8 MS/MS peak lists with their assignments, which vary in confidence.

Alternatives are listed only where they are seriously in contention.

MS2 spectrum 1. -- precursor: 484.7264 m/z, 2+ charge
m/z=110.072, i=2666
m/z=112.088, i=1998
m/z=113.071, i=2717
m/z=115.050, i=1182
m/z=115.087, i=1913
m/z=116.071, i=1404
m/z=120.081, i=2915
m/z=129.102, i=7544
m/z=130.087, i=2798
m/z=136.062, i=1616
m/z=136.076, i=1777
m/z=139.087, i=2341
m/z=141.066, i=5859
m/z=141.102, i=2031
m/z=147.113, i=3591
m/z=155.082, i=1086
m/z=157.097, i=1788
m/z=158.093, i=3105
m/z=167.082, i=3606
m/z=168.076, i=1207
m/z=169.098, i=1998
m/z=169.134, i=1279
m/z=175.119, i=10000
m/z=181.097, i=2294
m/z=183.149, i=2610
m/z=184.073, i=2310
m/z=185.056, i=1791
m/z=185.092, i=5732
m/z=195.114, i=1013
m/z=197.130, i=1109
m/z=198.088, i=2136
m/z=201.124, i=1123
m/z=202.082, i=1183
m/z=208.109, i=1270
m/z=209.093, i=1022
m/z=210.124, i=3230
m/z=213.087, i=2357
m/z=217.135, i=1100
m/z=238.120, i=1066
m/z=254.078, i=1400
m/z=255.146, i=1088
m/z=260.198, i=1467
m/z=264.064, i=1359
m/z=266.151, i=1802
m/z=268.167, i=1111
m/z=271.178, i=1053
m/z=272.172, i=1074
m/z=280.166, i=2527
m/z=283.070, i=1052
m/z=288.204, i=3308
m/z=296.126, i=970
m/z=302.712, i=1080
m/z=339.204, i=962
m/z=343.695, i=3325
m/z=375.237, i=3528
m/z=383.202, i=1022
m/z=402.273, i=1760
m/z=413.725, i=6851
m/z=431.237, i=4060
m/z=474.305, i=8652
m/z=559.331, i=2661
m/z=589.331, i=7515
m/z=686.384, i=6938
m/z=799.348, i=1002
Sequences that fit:
1. TT(ph)PDVSIR - 65%
2. T(ph)TPDVSIR - 30%
Fragment assignments for the leading candidate: 112.088 [immonium R-NH3]; 158.093 [y1-NH3]; 175.119 [y1]; 185.092 [b2-H3PO4]; 271.178 [y2-NH3]; 283.070 [b2]; 288.204 [y2]; 343.695 [y6^2]; 375.237 [y3]; 474.305 [y4]; 589.331 [y5]; 686.384 [y6]

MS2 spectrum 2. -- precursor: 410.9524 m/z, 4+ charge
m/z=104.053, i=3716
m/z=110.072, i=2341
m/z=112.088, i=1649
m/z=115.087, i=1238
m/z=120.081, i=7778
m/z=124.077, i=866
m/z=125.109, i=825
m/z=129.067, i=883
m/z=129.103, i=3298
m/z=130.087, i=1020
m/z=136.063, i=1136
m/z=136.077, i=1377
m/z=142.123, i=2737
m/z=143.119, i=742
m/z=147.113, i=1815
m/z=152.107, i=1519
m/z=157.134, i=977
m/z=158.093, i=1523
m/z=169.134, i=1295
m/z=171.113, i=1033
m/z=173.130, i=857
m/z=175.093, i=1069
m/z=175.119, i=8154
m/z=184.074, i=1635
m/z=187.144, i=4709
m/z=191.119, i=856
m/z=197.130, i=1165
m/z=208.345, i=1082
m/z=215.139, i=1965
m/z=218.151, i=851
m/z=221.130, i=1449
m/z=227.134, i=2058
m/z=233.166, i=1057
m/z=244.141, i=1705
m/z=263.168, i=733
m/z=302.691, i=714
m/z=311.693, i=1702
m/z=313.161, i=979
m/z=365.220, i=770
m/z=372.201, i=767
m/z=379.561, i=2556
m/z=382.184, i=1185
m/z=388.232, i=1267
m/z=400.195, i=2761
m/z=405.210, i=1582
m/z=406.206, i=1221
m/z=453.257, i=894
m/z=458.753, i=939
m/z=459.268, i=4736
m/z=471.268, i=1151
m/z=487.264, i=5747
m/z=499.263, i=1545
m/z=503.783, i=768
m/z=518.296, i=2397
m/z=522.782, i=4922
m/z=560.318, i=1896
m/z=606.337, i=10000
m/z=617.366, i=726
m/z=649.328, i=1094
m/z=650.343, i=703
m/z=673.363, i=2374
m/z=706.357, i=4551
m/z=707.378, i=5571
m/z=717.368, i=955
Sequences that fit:
1. RSS(ph)SVAGSRPGLSGSR - 60%
2. RSSS(ph)VAGSRPGLSGSR - 30%
Fragment assignments for the leading candidate: 112.088 [immonium R-NH3]; 158.093 [y1-NH3]; 175.119 [y1]; 244.141 [b2]; 313.161 [b3-H3PO4]; 372.201 [int(AGSR)]; 400.195 [b4-H3PO4]; 406.206 [y4]; 458.753 [y9^2]; 487.264 [y10^2]; 499.263 [b5-H3PO4]; 522.782 [y11^2]; 650.343 [y14-H3PO4^2]; 673.363 [y7]

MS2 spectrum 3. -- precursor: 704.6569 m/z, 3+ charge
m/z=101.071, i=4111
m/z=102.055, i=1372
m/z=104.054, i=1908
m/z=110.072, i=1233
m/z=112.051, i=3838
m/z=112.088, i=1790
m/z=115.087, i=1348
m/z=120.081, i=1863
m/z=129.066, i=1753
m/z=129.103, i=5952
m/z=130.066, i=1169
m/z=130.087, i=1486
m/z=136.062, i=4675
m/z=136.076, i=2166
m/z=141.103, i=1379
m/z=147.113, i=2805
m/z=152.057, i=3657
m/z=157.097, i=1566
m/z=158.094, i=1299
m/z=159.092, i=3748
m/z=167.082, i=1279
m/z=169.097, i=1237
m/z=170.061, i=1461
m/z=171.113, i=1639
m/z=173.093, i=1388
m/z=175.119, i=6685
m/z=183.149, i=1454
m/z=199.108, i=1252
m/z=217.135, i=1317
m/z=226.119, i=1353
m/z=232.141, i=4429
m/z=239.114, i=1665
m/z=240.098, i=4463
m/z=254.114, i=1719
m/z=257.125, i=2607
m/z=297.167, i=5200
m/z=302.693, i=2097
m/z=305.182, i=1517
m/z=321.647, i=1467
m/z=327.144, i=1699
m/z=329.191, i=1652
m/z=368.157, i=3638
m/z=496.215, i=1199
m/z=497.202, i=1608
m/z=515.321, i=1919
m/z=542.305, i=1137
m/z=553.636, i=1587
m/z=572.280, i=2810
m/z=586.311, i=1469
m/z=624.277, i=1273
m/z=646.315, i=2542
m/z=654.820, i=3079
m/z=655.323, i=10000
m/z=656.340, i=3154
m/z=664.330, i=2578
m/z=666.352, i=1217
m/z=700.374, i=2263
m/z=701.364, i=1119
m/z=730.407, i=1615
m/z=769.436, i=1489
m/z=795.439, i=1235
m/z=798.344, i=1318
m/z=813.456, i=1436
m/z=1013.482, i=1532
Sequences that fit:
1. QQQEQQQATMLNTS(ph)AIGR - 65%
2. QQQEQQQATMLNT(ph)SAIGR - 20%
Fragment assignments for the leading candidate: 101.071 [a1]; 102.055 [immonium E]; 104.054 [immonium M]; 112.088 [immonium R-NH3]; 158.094 [y1-NH3]; 175.119 [y1]; 232.141 [y2]; 239.114 [b2-H2O]; 240.098 [b2-NH3]; 257.125 [b2]; 368.157 [b3-NH3]; 496.215 [b4-H2O]; 497.202 [b4-NH3]; 624.277 [b5-H2O]; 700.374 [y7-H3PO4]; 798.344 [y7]; 813.456 [y8-H3PO4]

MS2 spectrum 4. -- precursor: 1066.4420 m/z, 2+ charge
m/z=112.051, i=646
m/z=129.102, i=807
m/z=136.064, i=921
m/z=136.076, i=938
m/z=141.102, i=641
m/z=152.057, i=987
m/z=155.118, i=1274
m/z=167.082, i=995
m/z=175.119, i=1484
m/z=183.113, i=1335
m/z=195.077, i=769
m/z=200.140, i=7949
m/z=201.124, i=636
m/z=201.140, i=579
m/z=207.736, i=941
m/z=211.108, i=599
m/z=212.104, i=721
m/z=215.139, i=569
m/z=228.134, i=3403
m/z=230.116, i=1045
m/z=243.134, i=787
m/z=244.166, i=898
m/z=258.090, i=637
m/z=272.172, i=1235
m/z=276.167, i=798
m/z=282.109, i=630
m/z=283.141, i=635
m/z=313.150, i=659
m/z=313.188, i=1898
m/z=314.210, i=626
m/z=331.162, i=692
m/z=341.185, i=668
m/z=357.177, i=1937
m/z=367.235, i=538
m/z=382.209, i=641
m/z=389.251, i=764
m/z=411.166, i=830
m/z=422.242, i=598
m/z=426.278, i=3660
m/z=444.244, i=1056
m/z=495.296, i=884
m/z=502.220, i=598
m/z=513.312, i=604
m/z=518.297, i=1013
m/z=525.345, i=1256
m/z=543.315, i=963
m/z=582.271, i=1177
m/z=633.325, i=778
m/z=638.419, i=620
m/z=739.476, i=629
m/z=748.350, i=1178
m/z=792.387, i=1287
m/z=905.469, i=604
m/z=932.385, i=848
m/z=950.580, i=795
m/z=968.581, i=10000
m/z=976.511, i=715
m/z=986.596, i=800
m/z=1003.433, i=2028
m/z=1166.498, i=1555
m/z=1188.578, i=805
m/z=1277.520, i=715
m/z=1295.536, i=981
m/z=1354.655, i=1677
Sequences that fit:
1. AALS(ph)PC(cam)PS(ph)PDALGSSTSTPR - 90%
Fragment assignments: 175.119 [y1]; 272.172 [y2]; 422.242 [b5-H3PO4]; 582.271 [b6-H3PO4]; 792.387 [y8]; 905.469 [y9]; 976.511 [y10]; 1188.578 [y12]; 1354.655 [y14-H3PO4]

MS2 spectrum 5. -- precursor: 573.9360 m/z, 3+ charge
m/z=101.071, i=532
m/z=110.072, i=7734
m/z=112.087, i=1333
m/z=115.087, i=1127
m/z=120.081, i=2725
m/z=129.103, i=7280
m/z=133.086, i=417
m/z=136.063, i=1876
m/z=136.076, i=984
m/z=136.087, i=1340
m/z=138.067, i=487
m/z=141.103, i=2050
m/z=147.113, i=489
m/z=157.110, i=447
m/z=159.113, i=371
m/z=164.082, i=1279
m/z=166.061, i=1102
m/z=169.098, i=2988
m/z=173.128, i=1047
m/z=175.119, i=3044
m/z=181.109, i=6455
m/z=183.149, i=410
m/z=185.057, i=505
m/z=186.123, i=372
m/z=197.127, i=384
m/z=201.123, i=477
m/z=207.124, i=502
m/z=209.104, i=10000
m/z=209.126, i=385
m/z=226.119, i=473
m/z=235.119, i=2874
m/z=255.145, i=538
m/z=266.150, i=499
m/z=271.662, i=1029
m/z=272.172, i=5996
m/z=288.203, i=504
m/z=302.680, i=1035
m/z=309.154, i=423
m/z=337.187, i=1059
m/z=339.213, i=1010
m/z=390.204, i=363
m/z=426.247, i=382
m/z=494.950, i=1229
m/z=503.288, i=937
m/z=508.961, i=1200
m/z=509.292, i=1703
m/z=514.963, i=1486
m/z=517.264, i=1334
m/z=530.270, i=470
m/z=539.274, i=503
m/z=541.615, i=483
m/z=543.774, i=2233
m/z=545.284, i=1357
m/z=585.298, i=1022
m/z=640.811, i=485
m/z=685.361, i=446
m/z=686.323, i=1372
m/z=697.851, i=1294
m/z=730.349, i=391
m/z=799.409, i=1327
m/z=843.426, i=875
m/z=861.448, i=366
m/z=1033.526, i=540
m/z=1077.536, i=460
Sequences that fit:
1. HAPAPAPHLS(ph)SNTSPR - 35%
2. HAPAPAPHLSSNTS(ph)PR - 30%
3. HAPAPAPHLSS(ph)NTSPR - 20%
Fragment assignments for the leading candidate: 110.072 [immonium H]; 112.087 [immonium R-NH3]; 157.110 [y1-H2O]; 175.119 [y1]; 181.109 [a2]; 209.104 [b2]; 255.145 [y2-NH3]; 266.150 [int(PAP)]; 272.172 [y2]; 337.187 [int(APAP)]; 390.204 [b8^2]; 539.274 [y10-H3PO4^2]; 545.284 [b6]; 730.349 [y7-H3PO4]; 843.426 [y8-H3PO4]; 1077.536 [y10-H3PO4]

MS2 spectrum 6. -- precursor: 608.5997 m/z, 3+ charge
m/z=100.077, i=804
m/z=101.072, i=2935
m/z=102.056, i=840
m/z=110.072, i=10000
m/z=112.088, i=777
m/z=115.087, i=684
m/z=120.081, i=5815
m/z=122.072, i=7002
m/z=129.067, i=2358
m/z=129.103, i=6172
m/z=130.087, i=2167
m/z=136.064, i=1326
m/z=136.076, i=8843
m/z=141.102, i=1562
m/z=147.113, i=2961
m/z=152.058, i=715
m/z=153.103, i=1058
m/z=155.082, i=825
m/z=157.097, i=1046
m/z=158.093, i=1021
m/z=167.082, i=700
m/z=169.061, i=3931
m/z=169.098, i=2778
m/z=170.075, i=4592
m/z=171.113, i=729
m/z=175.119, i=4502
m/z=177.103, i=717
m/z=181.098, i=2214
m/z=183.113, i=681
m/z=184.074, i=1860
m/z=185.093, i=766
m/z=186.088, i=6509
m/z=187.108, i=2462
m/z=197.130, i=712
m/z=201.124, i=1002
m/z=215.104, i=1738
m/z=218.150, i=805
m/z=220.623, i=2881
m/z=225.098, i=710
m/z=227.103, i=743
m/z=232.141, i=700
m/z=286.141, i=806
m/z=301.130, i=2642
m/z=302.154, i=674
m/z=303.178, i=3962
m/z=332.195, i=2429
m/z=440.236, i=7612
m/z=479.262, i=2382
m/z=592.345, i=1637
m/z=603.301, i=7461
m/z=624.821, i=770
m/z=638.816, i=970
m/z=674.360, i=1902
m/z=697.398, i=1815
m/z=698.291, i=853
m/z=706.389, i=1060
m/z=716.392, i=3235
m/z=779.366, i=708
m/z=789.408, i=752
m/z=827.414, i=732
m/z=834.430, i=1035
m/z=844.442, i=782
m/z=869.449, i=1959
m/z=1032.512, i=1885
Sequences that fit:
1. SGPSHYS(ph)PSQLYHAGR - 75%
2. SGPS(ph)HYSPSQLYHAGR - 10%
3. SGPSHYSPS(ph)QLYHAGR - 5%
4. S(ph)GPSHYSPSQLYHAGR - 5%
Fragment assignments for the leading candidate: 101.072 [immonium Q]; 110.072 [immonium H]; 112.088 [immonium R-NH3]; 136.076 [immonium Y]; 158.093 [y1-NH3]; 175.119 [y1]; 220.623 [y4^2]; 232.141 [y2]; 302.154 [y5^2]; 303.178 [y3]; 440.236 [y4]; 603.301 [y5]; 698.291 [b7-H3PO4]; 716.392 [y6]; 827.414 [y7-NH3]; 844.442 [y7]

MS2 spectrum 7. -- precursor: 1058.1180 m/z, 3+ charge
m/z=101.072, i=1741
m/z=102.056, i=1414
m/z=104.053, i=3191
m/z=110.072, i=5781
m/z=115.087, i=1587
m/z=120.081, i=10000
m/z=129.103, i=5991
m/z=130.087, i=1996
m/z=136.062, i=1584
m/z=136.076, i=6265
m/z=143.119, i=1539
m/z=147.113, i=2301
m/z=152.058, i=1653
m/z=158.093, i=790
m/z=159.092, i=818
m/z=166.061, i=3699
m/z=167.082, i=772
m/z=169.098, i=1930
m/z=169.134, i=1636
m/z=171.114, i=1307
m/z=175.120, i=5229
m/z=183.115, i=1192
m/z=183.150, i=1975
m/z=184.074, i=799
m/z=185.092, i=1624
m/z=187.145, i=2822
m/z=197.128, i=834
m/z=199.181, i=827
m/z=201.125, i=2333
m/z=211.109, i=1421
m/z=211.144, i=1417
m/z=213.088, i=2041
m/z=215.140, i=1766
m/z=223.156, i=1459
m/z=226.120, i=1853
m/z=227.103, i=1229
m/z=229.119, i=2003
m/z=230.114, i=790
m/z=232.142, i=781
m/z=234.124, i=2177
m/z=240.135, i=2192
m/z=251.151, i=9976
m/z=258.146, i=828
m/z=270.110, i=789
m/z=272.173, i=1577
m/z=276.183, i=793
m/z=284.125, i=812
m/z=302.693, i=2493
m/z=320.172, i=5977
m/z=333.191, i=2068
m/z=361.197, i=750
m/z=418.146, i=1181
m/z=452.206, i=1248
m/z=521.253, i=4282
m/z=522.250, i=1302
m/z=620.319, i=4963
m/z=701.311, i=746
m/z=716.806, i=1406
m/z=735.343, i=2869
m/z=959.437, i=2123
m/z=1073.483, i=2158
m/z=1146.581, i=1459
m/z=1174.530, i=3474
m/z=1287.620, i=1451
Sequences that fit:
1. IHS(ph)PDVAMSGAGGGGYFSNLTNSHDVGMTGR - 85%
Fragment assignments: 104.053 [immonium M]; 110.072 [immonium H]; 120.081 [immonium F]; 136.076 [immonium Y]; 143.119 [int(VA-CO)]; 158.093 [y1-NH3]; 171.114 [int(VA)]; 175.120 [y1]; 185.092 [int(PD-CO)]; 187.145 [int(LT-CO)]; 197.128 [int(LT-H2O)]; 213.088 [int(PD)]; 215.140 [int(LT)]; 223.156 [a2]; 232.142 [y2]; 251.151 [b2]; 320.172 [b3-H3PO4]; 333.191 [y3]; 418.146 [b3]; 521.253 [y5]; 620.319 [y6]; 735.343 [y7]; 959.437 [y9]; 1073.483 [y10]; 1174.530 [y11]; 1287.620 [y12]

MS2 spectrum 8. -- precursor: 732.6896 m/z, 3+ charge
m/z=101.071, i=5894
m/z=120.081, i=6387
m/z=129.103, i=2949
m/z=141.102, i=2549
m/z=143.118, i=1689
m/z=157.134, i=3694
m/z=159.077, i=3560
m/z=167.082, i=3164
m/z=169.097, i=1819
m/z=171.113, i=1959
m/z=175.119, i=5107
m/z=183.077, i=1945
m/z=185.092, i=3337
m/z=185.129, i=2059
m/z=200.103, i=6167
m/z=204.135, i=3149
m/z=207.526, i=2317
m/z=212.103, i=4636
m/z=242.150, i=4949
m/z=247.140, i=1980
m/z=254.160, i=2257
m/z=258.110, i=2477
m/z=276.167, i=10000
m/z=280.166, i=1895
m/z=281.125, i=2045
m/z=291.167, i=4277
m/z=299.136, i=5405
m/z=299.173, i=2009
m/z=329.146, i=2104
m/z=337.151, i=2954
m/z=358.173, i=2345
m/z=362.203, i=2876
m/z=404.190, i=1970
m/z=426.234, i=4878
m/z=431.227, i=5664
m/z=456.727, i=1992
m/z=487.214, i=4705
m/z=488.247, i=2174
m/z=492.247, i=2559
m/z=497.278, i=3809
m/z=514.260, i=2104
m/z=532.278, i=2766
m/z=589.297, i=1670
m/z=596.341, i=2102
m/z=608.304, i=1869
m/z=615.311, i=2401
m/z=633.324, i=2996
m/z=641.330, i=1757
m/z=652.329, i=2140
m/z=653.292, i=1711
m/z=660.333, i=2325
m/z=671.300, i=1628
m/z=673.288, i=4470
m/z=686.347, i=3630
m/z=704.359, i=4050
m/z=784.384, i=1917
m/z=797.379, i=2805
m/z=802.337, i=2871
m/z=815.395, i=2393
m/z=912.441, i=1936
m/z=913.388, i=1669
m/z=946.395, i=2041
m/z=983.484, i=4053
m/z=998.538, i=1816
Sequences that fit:
1. ASAQEPSIQAVALQATTS(ph)ASGK - 85%
2. ASAQEPSIQAVALQATT(ph)SASGK - 10%
Fragment assignments for the leading candidate: 101.071 [immonium Q]; 129.103 [y1-H2O]; 159.077 [b2]; 204.135 [y2]; 212.103 [b3-H2O]; 242.150 [int(AVA)]; 291.167 [y3]; 299.173 [int(QAV)]; 329.146 [int(AQE)]; 358.173 [b4]; 362.203 [y4]; 426.234 [int(PSIQ)]; 431.227 [y5-H3PO4]; 487.214 [b5]; 532.278 [y6-H3PO4]; 596.341 [int(PSIQAV)]; 633.324 [y7-H3PO4]; 653.292 [b7-H2O]; 671.300 [b7]; 704.359 [y8-H3PO4]; 784.384 [b8]; 802.337 [y8]; 912.441 [b9]; 983.484 [b10]

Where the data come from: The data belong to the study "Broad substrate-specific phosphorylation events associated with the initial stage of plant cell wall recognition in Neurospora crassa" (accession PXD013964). Sample origin: Neurospora crassa. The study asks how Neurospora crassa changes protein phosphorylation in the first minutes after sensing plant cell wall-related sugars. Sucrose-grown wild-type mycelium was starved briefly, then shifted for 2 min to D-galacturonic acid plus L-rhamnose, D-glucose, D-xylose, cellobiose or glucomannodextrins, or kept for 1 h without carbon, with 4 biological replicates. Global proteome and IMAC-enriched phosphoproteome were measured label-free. Digestion was done with trypsin. The mass spectrometer was Q Exactive.